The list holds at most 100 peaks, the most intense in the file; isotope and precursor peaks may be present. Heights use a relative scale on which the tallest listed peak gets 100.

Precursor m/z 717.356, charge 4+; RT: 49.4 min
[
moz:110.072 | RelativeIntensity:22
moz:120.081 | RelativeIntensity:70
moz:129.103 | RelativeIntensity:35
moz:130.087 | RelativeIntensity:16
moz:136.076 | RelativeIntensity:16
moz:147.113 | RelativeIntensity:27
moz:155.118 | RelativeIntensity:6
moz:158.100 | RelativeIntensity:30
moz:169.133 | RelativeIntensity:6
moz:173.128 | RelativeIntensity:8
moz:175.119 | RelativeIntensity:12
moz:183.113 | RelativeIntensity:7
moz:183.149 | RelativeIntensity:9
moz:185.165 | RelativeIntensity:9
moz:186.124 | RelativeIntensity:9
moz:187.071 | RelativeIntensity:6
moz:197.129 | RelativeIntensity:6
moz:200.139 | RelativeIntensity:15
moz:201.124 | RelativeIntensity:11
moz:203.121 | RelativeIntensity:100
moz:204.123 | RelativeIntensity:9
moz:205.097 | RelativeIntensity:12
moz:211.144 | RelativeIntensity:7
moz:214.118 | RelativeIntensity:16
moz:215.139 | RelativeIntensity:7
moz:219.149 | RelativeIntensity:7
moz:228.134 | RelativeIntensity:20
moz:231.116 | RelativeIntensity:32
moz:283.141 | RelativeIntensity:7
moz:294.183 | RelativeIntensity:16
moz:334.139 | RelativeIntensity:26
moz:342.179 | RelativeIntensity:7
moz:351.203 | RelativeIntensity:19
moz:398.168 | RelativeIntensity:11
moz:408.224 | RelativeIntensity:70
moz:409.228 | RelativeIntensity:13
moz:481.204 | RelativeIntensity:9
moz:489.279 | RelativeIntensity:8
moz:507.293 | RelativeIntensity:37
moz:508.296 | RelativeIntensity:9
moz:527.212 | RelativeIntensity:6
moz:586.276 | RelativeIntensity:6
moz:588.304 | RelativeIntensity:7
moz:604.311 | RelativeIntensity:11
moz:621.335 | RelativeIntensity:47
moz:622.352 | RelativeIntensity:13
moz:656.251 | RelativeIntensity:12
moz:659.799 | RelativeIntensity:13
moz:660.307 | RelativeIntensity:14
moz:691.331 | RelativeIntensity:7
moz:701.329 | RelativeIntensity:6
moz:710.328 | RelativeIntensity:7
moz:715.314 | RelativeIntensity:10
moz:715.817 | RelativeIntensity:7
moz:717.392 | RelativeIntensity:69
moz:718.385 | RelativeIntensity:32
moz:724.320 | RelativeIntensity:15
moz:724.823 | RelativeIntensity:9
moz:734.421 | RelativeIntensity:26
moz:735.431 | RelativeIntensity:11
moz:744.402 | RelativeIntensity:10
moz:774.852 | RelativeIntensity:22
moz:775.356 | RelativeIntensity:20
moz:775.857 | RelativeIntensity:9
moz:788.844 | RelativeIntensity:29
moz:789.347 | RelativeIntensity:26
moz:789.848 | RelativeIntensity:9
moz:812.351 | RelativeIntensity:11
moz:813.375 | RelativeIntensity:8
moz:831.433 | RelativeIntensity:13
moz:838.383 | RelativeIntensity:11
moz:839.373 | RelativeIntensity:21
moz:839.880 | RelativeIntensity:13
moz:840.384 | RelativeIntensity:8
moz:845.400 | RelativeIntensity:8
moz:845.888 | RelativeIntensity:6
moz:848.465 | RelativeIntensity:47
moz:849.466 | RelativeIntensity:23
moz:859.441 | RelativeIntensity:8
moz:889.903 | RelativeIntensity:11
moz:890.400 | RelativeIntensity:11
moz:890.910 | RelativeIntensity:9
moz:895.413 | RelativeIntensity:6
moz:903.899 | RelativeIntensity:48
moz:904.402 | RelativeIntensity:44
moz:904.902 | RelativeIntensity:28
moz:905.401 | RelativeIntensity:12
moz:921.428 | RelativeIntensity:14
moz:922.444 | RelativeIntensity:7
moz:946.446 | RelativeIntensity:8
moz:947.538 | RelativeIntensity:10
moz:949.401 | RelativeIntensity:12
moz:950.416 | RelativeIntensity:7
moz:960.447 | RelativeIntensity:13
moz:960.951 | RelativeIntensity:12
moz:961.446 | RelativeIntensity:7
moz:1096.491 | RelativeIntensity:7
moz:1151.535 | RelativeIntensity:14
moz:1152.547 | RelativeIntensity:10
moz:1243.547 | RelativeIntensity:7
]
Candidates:
- MVFGEFFHRPGQDEELVNLNVGGFK, probability 0.99
PTMs: none
Formula: C131H192N34O37S
Monoisotopic mass: 2865.3908 Da
Fragment annotation: 147.113 (y1); 294.183 (y2); 351.203 (y3); 408.224 (y4); 507.293 (y5); 621.335 (y6); 734.421 (y7); 848.465 (y8); 947.538 (y9); 231.116 (b2); 1151.535 (b9); 774.852 (b13^2+); 839.373 (b14^2+); 903.899 (b15^2+); 960.447 (b16^2+); 129.103 (y1-H2O); 130.087 (y1-NH3); 604.311 (y6-NH3); 831.433 (y8-NH3); 203.121 (a2); 186.124 (VN-CO internal); 187.071 (GE internal); 200.139 (NL-CO internal); 205.097 (FG internal); 214.118 (VN internal); 228.134 (NL internal); 283.141 (PGQ internal); 334.139 (FGE internal); 342.179 (NLN internal); 398.168 (PGQD internal); 527.212 (PGQDE internal); 588.304 (FFHR internal); 656.251 (PGQDEE internal); 110.072 (Imm-H); 120.081 (Imm-F); 204.123 (a2 M+1); 409.228 (y4 M+1); 508.296 (y5 M+1); 735.431 (y7 M+1); 775.356 (b13^2+ M+1); 775.857 (b13^2+ M+2); 839.880 (b14^2+ M+1); 840.384 (b14^2+ M+2); 849.466 (y8 M+1); 904.402 (b15^2+ M+1); 904.902 (b15^2+ M+2); 905.401 (b15^2+ M+3); 960.951 (b16^2+ M+1); 961.446 (b16^2+ M+2); 1152.547 (b9 M+1)

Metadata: The fragments were produced by HCD. These are synthetic peptides, not a digest.